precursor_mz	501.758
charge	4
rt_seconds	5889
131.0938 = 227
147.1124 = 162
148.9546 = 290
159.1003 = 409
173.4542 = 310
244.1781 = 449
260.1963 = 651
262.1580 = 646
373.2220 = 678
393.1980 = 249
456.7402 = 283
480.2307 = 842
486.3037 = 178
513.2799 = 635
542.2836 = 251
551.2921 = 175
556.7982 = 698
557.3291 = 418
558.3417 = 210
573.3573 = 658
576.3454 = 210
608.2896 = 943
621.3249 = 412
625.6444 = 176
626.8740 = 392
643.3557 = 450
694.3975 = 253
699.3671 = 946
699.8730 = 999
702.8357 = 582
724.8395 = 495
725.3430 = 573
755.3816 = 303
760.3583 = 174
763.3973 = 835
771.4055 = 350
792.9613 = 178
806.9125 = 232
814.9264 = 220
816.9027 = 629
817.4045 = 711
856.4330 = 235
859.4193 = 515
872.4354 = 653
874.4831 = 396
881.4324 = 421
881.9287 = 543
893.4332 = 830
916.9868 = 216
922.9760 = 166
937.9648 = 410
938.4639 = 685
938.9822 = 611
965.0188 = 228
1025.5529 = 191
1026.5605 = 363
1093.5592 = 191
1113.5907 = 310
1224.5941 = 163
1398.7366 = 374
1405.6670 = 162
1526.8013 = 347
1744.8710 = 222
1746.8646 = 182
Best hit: LMMSQRESLMSHAIELK
P(correct): 0.99
Elemental formula: C84H146N24O26S3
Intensity explained: 72%
Bonds covered: 15 of 16
Protein match: Phospholipase A-2-activating protein (Plaa, P27612)
Neutral mass: 2003.003 Da
Marked peaks: y1 +K (147.11); y2 +L (260.20); y5 +AIE (573.36); z1 +K (131.09); z2 +L (244.18); z3 +E (373.22); z4 +I (486.30); z6 +HA (694.40); z8^2+ +MS (456.74); z9 +L (1025.55); z9^2+ (513.28); z10^2+ +S (556.80); z11^2+ +E (621.32); z12^2+ +R (699.37); z13^2+ +Q (763.40); z14^2+ +S (806.91); z15^2+ +M (872.44); c2 +LM (262.16); c3 +M (393.20); c4 +S (480.23); c5 +Q (608.29); c7 +RE (893.43); c9 +SL (1093.56); c10 +M (1224.59); c12^2+ +SH (724.84); c13^2+ +A (760.36); c14^2+ +I (816.90); c15^2+ +E (881.43); c16^2+ +L (937.96); c16^3+ (625.64); z9+H (1026.56); z10+H (1113.59); z12+H (1398.74); z13+H (1526.80); z15+H (1744.87); z12^2+ 13C (699.87); c12^2+ 13C (725.34); c14^2+ 13C (817.40); c15^2+ 13C (881.93); c16^2+ 13C (938.46)

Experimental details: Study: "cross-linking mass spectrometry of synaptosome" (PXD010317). Species sampled: Mus musculus. Experimental condition: run type: fraction series; strain: C57BL/6; material: hippocampus; extract: synaptosome fraction; treatment: DSSO cross-linking; fraction: SCX fraction 19. Peptides were generated by digestion with trypsin. Fragment spectra were generated by ETD and measured on LTQ Orbitrap Elite.